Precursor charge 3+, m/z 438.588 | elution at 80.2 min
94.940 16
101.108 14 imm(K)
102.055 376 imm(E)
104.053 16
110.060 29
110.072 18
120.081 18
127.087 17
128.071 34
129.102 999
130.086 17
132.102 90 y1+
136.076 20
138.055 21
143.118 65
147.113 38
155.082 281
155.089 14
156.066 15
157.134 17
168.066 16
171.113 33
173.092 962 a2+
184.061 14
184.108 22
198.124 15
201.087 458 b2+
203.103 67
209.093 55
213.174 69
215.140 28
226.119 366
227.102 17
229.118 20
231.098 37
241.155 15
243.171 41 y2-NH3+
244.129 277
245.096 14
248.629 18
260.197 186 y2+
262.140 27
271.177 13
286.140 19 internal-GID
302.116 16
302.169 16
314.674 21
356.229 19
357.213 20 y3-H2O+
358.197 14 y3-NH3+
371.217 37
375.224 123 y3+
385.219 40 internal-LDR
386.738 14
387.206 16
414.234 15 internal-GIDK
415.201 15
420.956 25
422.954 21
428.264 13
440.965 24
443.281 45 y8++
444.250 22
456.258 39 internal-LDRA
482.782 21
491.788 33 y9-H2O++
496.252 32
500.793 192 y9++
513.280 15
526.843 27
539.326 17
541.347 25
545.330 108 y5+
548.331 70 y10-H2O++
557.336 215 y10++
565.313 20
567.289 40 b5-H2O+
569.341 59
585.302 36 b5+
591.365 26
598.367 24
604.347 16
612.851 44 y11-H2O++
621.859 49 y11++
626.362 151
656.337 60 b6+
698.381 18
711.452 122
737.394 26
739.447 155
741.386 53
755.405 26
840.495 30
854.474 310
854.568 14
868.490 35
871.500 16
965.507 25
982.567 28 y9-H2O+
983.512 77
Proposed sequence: AELDRALGIDKL
Confidence in the match: 99%
Lower-ranked matches: none found
Intensity explained: 43%; Bonds covered: 10 of 11; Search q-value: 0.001; Source protein: Nuclear receptor coactivator 1 (NCOA1, Q15788); Organism: Homo sapiens; Neutral mass: 1312.742 Da; Order taken from the database: G8-I9

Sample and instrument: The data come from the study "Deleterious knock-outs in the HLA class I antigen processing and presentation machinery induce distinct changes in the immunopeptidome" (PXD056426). Source organism: Homo sapiens. The study examines how knocking out single genes of the HLA class I antigen processing and presentation machinery (B2M, TAP1, TAP2, TAPBP, IRF2, PDIA3, ERAP1, GANAB, SPPL3, CANX, CALR) in isogenic HAP1 cells changes the presented immunopeptidome compared with wild type cells. Three biological replicates per clone were immunoprecipitated for HLA-I peptides and measured by DDA and DIA, alongside shotgun proteomics. HLA-I complexes immunoprecipitated with cross-linked W6/32 antibody from 10^8 cells, C18 desalting, iRT spike-in; Easy-nLC 1200 with 450 mm C18 column, 120 min gradient, Q Exactive HF-X, DDA Top20 and DIA. Conditions of this sample: strain: HAP1; material: cultured cells; extract: HLA class I immunopeptides (W6/32 immunoprecipitation). No protease was used to prepare these peptides. Tandem mass spectra were obtained by HCD.